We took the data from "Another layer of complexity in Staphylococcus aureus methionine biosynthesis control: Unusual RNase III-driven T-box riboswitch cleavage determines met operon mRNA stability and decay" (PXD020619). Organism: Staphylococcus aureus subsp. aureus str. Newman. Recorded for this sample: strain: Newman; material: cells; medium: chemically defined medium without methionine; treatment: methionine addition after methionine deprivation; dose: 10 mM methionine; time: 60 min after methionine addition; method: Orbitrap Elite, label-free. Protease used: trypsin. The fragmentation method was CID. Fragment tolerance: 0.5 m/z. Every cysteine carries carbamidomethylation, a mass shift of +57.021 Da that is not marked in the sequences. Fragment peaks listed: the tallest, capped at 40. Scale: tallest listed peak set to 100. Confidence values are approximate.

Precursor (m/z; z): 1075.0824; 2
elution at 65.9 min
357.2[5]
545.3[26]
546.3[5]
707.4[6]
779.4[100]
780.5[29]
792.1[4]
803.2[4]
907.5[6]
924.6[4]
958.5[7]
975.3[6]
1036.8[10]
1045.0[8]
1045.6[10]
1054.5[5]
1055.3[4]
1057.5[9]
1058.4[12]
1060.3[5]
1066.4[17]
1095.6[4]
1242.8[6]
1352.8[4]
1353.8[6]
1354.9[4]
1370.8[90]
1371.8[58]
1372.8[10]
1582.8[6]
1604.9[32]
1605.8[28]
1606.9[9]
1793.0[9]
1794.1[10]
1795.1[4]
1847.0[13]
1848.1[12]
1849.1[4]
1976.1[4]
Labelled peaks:
  545.3 y(4)
  958.5 y(8)
  1095.6 y(9) +H
  1242.8 y(10) +F
  1370.8 y(11) +K
  1582.8 y(13) +PD
  792.1 y(13)(2+)
  1793.0 y(15) +PL
  975.3 y(16)(2+) +R
  357.2 b(3) +SLR
  779.4 b(7)
  907.5 b(8) +K
  1054.5 b(9) +F
  1604.9 b(14)
  803.2 b(14)(2+)
  1847.0 b(16) +IE
  1352.8 y(11)-H2O
  1353.8 y(11)-NH3
  1066.4 precursor-H2O(2+)
  546.3 y(4) iso1
  780.5 b(7) iso1
  1354.9 y(11)-NH3 iso1
  1371.8 y(11) iso1
  1605.8 b(14) iso1
  1794.1 y(15) iso1
  1848.1 b(16) iso1
Best hit: SLRPLPDKFHGLQDIEQR
Conf.: firm, 99%
Other candidates: none
Molecular formula: C95H153N29O28
Mass error: +2.9 ppm
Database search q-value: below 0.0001
Neutral mass: 2148.150 Da
Residues the ladder does not order: S1-L2, P4-L5, P6-D7, G11-D14, I15-E16, Q17-R18